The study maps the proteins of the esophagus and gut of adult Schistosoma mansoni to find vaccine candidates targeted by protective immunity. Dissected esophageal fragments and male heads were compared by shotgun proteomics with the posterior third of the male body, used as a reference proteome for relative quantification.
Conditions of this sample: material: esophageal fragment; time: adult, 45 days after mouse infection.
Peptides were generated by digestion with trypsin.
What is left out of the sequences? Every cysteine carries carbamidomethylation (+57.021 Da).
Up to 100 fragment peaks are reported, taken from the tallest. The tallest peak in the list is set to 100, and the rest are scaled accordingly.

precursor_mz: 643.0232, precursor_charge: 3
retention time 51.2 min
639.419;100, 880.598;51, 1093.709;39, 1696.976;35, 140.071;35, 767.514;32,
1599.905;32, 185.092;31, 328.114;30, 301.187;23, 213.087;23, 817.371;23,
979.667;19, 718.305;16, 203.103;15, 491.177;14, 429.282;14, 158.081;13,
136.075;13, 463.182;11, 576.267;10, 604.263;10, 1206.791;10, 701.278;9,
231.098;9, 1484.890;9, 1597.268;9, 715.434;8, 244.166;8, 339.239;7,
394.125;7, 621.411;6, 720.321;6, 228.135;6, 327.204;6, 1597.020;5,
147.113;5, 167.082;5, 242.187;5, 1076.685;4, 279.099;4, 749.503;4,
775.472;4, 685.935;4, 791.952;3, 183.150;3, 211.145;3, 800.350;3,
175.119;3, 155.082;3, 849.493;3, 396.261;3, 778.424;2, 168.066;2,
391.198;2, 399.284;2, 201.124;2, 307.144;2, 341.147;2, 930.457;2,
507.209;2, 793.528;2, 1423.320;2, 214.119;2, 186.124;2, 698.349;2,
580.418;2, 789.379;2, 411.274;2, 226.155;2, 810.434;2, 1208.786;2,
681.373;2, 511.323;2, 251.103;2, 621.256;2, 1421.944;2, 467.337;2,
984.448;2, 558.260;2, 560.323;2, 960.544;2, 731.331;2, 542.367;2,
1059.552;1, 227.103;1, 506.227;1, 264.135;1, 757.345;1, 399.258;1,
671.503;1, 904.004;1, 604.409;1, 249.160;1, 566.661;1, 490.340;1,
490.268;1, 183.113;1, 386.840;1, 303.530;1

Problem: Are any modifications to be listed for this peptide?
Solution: No, there is none to report.

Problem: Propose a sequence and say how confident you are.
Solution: ETPDDYLNVLKPIKGPK
Confidence: 99%

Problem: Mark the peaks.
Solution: 147.113 = y1; 244.166 = y2; 301.187 = y3; 429.282 = y4; 542.367 = y5; 639.419 = y6; 767.514 = y7; 880.598 = y8; 979.667 = y9; 490.340 = y9++; 1093.709 = y10; 1206.791 = y11; 1484.890 = y13; 1599.905 = y14; 1696.976 = y15; 231.098 = b2; 226.155 = y2-H2O; 411.274 = y4-H2O; 1076.685 = y10-NH3; 791.952 = y14-NH3++; 213.087 = b2-H2O; 203.103 = a2; 155.082 = internal GP; 183.150 = internal PI-CO; 186.124 = internal KG; 211.145 = internal PI; 214.119 = internal NV; 228.135 = internal LN; 242.187 = internal LK; 251.103 = internal DY-CO; 279.099 = internal DY; 327.204 = internal LNV; 328.114 = internal PDD; 339.239 = internal LKP; 391.198 = internal YLN; 394.125 = internal DDY; 396.261 = internal PIKG; 467.337 = internal KPIK; 490.268 = internal YLNV; 491.177 = internal PDDY; 506.227 = internal DYLN; 507.209 = internal DDYL; 604.263 = internal PDDYL; 718.305 = internal PDDYLN; 136.075 = imm Y